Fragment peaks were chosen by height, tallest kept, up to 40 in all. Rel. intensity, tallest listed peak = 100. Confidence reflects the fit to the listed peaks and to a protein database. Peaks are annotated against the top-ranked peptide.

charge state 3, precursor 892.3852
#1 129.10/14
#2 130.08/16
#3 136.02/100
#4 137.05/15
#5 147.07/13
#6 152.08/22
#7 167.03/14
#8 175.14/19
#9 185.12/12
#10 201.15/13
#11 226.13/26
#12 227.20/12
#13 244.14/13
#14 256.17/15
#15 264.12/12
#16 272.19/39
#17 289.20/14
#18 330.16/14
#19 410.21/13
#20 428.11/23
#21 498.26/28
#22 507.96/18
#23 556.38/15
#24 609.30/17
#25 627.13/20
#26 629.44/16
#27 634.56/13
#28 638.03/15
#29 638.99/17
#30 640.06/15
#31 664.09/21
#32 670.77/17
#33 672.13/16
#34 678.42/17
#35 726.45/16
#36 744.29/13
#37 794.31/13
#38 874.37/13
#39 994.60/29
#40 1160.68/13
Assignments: no assignments
Putative IDs: no confident match
Observed mass: 2674.134 Da

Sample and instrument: Species sampled: Mus musculus. Instrument: Orbitrap Fusion Lumos. Fragment m/z values are accurate only to about 0.5.